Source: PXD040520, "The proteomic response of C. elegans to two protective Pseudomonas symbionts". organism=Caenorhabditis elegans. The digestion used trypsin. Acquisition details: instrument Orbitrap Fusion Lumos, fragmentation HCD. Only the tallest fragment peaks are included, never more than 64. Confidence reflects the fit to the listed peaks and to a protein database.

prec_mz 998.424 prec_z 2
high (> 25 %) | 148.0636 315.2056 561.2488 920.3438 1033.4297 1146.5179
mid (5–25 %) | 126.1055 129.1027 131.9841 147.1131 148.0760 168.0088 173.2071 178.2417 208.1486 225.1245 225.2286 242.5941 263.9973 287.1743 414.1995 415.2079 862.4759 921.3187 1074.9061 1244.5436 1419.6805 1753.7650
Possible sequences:
#1 EIGDC[Carbamidomethyl]FQLIDEDPEC[Carbamidomethyl]R (prob. 90%)
Theoretical neutral mass: 1994.8350 Da
Source protein: Delta(3,5)-Delta(2,4)-dienoyl-CoA isomerase, mitochondrial (CELE_F58A6.1, Q20959)
Neutral mass: 1994.833 Da
Order taken from the database: E1-Q7, D10-D12, P13-R16
Interpreted peaks: b2-18 at 225.1245 | y4 at 561.2488 | y7 at 920.3438 | y8 at 1033.4297 | y9 at 1146.5179